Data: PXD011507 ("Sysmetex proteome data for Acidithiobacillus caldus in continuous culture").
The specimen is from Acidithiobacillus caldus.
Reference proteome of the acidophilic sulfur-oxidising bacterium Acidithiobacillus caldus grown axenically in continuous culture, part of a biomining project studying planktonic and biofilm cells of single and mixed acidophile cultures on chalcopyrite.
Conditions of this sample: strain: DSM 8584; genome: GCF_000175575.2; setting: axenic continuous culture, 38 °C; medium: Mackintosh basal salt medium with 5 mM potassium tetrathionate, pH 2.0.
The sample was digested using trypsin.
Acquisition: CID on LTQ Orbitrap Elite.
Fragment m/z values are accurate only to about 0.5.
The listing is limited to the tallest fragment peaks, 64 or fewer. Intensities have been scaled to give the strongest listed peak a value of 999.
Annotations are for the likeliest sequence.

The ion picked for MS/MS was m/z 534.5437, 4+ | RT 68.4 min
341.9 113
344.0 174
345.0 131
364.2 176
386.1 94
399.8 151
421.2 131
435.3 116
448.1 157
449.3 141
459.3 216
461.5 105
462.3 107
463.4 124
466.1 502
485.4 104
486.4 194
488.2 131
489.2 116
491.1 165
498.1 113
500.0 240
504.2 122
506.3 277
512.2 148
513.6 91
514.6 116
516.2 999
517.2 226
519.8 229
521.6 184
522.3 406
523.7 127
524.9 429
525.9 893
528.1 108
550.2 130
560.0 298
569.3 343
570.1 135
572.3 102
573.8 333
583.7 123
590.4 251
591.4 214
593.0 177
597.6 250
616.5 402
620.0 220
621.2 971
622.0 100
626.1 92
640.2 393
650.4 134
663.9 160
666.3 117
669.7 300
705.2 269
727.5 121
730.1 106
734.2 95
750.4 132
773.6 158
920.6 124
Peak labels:
m/z 399.8: b6^2
m/z 459.3: y5
m/z 485.4: y9^2
m/z 500.0: b8^2
m/z 522.3: y15^3
m/z 569.3: y11^2
m/z 572.3: b4 or y6-H2O
m/z 590.4: y6
m/z 616.5: b16^3
m/z 620.0: y12^2
m/z 640.2: b11^2 or b17^3
m/z 669.7: y13^2
m/z 705.2: b12^2
m/z 727.5: y7
m/z 734.2: y14^2
m/z 773.6: b13^2 or y15-H2O^2
Sequence: TRKWPEVTPALEHMVAAAK
Confidence: 99%
Alternative assignments: -
Mods: none | Formula: C96H155N27O26S | From protein: 5-methyltetrahydropteroyltriglutamate--homocysteine methyltransferase (metE, A0A1E7YXM6) | Position in protein: 759-777